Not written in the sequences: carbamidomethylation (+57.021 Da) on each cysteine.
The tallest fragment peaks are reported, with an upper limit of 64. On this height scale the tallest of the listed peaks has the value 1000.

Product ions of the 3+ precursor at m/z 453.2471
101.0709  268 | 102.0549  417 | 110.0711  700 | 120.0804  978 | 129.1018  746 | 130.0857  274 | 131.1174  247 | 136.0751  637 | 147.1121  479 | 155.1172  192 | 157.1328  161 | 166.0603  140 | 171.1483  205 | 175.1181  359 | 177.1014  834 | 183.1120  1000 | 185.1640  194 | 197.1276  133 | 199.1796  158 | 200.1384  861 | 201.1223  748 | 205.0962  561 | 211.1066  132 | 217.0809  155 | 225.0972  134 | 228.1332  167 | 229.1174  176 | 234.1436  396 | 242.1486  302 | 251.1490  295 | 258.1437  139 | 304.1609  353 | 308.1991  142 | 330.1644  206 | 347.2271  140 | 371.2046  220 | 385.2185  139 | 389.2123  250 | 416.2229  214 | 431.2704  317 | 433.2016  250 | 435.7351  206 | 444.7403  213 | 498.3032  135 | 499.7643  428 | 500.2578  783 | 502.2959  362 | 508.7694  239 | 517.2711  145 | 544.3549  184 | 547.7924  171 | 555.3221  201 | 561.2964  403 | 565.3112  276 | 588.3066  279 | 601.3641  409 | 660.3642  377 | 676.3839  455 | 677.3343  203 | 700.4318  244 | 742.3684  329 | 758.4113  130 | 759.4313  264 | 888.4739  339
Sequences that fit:
#1 EVLQEVVKEER | 0.99
Formula: C58H100N16O21
Theoretical neutral mass: 1356.7249 Da
Matched intensity: 29%
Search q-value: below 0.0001
Identified fragments: y1 175.1181, y2 304.1609, y3 433.2016, y4 561.2964, y5 660.3642, y6 759.4313, y7 888.4739, y7++ 444.7403, y8++ 508.7694, y9++ 565.3112, b2 229.1174, y7-H2O++ 435.7351, y8-H2O++ 499.7643, y8-NH3++ 500.2578, b2-H2O 211.1066, a1 102.0549, a2 201.1223, Q immonium 101.0709

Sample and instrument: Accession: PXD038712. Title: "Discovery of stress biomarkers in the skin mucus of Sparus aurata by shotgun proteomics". Species: Sparus aurata. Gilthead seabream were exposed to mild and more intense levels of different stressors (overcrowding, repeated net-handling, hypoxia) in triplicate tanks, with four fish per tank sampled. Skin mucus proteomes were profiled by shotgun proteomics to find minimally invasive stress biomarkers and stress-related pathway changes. Sample conditions: material: skin mucus; treatment: hypoxia. The proteins underwent trypsin digestion. MS/MS acquired on Q Exactive.